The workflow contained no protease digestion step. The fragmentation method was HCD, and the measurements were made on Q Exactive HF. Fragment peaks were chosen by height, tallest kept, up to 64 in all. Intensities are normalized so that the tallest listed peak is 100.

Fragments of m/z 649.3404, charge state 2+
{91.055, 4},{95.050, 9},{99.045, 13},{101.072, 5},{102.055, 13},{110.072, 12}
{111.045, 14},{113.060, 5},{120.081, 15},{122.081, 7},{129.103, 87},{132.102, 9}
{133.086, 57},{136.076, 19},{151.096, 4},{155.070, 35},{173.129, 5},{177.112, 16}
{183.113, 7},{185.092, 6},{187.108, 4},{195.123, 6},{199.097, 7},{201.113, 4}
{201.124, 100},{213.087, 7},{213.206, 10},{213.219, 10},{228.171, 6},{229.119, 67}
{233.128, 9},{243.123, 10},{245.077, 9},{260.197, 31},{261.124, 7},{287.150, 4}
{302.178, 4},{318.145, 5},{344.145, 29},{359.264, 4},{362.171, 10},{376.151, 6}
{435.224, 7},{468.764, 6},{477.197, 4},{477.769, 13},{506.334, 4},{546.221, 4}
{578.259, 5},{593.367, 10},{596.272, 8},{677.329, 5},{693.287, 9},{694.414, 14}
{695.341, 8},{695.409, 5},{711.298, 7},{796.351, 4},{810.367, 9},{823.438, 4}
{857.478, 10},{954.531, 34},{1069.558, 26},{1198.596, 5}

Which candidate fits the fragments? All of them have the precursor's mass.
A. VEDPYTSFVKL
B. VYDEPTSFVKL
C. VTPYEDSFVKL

A - VEDPYTSFVKL.

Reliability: 99%
Peaks accounted for: 201.12 a2 | 229.12 b2 | 954.53 y8 | 260.20 y2 | 344.15 b3 | 1069.56 y9 | 136.08 imm Y | 120.08 imm F | 694.41 y6 | 102.06 imm E | 477.77 y8^2 | 362.17 internal PYT | 857.48 y7 | 593.37 y5 | 132.10 y1 | 233.13 internal PY-CO | 245.08 internal ED | 695.34 internal PYTSFV | 596.27 internal PYTSF | 213.09 internal DP | 435.22 internal TSFV | 261.12 internal PY | 185.09 internal DP-CO | 376.15 internal DPY | 468.76 y8-H2O^2 | 228.17 internal VK | 1198.60 y10 | 359.26 y3 | 506.33 y4 | 477.20 internal DPYT